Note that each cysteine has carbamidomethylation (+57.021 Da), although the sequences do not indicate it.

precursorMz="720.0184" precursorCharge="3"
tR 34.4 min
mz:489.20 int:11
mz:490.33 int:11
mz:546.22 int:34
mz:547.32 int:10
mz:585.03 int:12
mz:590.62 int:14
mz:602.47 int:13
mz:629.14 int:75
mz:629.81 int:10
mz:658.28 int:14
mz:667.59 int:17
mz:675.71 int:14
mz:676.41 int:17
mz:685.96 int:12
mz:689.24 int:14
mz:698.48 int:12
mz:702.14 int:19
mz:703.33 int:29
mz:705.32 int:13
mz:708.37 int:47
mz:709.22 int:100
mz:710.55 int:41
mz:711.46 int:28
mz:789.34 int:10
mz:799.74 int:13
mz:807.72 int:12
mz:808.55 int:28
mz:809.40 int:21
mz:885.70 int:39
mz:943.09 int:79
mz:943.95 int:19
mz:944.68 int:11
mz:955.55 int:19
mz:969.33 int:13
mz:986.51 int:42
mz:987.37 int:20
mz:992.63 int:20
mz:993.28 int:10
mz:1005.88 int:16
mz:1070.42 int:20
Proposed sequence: WSN(deam)GDKVTAKDFVYGWQR, 95%
Molecular formula: C99H140N26O29 | Error: +2.5 ppm | Bond coverage: 13 of 17 | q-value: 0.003 | From protein: Oligopeptide ABC transporter, substrate binding protein (oppA, F9UN51) | Organism: Lactiplantibacillus plantarum | Observed mass: 2157.033 Da | Residues the ladder does not order: G4-D5, T8-K10, W16-Q17
Marked peaks: 709.22 y5, 943.09 y16++, 629.14 y16+++, 986.51 y17++, 885.70 y15++, 546.22 y4, 808.55 y6, 992.63 b17++, 1070.42 y8, 955.55 y7, 689.24 b6, 675.71 b12++, 658.28 y17+++, 799.74 y13++, 602.47 b11++, 685.96 y11++, 489.20 y3, 547.32 y4 M+1

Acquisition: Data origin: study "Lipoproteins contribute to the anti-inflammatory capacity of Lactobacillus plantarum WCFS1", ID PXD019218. Derived from Lactiplantibacillus plantarum WCFS1. Lactobacillus plantarum WCFS1 wild type and its lgt (prolipoprotein diacylglyceryl transferase) deletion mutant were compared by proteomics of culture supernatant proteins. The aim was to see how loss of lipoprotein acylation changes the secreted proteins, including release of lipoproteins. Sample details: strain: WCFS1; material: culture supernatant proteins; medium: chemically defined medium; extract: TCA precipitation, SDS-PAGE gel slices; genotype: lgt deletion mutant; fraction: gel slice 1. The digestion used trypsin. Fragment spectra were generated by CID and measured on LTQ Orbitrap. Fragment tolerance: 0.5 m/z.